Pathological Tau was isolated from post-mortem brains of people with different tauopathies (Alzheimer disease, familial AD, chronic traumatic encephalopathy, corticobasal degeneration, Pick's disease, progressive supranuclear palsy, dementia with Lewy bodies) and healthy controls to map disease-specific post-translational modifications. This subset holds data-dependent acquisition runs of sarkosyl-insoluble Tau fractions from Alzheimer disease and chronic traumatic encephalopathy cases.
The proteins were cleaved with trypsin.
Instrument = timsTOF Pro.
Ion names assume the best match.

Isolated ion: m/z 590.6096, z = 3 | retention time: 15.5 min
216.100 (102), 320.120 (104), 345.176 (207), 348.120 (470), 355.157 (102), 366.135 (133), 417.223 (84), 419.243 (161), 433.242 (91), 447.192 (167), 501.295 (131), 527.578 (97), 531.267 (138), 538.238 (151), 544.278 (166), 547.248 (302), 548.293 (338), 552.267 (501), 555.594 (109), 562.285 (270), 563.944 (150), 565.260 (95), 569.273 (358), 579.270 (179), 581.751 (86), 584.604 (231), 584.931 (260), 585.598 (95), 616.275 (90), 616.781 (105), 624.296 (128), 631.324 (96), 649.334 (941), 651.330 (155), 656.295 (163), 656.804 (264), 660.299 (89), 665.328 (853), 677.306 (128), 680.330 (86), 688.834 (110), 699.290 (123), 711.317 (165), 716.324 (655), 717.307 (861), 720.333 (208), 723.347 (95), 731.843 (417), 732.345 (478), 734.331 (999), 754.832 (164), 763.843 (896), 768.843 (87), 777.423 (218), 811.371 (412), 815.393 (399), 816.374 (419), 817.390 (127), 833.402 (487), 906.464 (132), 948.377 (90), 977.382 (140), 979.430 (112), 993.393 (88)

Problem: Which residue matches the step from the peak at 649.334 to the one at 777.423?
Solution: The distance between the peaks is 128.089, which fits the residue mass of lysine (K), 128.095.

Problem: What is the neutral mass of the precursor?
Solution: Take the m/z, subtract 1.00728, multiply what remains by 3, and you get 1768.807 Da.

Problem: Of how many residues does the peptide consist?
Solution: Residues: 14.

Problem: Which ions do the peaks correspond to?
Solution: y3 +MIR at 419.243, y4 +E at 548.293, y5 +T at 649.334, y6 +K at 777.423, y7 +E at 906.464, y10 2+ +M(+15.99)EE at 656.295, y11 2+ +Q at 720.333, y12 2+ +S at 763.843, y13 3+ +K at 552.267, b8 at 993.393, y4-NH3 at 531.267, y5-H2O at 631.324, y10-CH4SO 2+ at 624.296, y11-H2O 2+ at 711.317, y12-CH4SO 2+ at 731.843, y12-H2O 2+ at 754.832, prec-CH4SO 3+ at 569.273, prec-H2O 3+ at 584.604, prec-NH3 3+ at 584.931, y12-CH4SO 2+ iso1 at 732.345

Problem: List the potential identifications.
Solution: DKSQM(+15.99)EEEKTEMIR
Posterior probability: 99%